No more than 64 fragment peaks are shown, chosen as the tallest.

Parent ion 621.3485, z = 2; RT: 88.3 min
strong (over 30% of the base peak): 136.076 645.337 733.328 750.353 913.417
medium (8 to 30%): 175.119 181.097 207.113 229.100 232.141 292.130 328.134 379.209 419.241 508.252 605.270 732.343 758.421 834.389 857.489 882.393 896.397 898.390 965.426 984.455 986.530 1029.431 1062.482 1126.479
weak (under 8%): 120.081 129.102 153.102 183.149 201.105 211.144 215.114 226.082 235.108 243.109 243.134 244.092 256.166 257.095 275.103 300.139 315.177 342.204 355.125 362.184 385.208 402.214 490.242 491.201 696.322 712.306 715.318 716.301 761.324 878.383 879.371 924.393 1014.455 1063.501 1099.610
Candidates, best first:
- AALEVLPEPFR [99%]
Formula: C58H92N14O16 | Calculated mass: 1240.6816 Da | Bonds covered: 7 of 10 | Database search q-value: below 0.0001 | Order not shown by the fragments: P7-E8, P9-F10
Ion assignments: {"y1+": 175.12, "y3+": 419.24, "y5+": 645.34, "y6+": 758.42, "y7+": 857.49, "y8+": 986.53, "y9+": 1099.61, "b3+": 256.17, "b4+": 385.21, "y3-NH3+": 402.21, "immonium F": 120.08}

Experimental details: Experimental condition: organism: Cuerna striata; material: spermatostyles (pooled from several males); extract: SDS-PAGE gel slice, in-gel tryptic digest; fraction: gel slice 2. Digestion of the proteins employed trypsin. Tandem mass spectra were obtained on Orbitrap Fusion Lumos.